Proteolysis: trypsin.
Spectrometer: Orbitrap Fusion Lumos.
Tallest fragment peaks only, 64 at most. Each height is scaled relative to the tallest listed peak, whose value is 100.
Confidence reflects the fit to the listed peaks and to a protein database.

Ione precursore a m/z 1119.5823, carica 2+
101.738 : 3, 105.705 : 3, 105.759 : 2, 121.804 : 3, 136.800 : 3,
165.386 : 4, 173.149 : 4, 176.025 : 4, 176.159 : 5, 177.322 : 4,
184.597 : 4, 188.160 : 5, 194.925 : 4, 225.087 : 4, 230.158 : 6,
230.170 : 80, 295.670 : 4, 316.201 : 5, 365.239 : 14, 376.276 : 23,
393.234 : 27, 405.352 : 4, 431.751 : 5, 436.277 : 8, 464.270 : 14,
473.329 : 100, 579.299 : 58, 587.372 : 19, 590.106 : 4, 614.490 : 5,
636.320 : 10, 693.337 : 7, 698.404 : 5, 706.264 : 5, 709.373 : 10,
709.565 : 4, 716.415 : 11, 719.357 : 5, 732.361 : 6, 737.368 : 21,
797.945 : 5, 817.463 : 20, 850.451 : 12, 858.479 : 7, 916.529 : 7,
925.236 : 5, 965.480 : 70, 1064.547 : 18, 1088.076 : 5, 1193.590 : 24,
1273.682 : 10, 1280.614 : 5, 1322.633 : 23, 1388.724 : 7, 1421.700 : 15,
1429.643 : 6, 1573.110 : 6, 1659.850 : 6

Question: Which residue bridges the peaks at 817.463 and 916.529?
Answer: The distance between the peaks is 99.066, which fits the residue mass of valine (V), 99.068.

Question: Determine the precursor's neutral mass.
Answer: 2237.150 Da, from (m/z − 1.00728) × 2.

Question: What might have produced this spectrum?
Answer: [+229.1629]-YADGTIDVEEVTENPK[+229.1629], 99%

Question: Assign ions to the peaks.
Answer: 376.276: y1; 473.329: y2; 587.372: y3; 716.415: y4; 817.463: y5; 916.529: y6; 1273.682: y9; 1388.724: y10; 393.234: b1; 464.270: b2; 579.299: b3; 636.320: b4; 737.368: b5; 850.451: b6; 965.480: b7; 1064.547: b8; 1193.590: b9; 1322.633: b10; 1421.700: b11; 698.404: y4-H2O; 719.357: b5-H2O; 365.239: a1; 436.277: a2; 709.373: a5; 230.170: whole tag

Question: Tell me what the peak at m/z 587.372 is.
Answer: The signal at m/z 587.372 is annotated y3: the last 3 residues (NPK), charge 1+.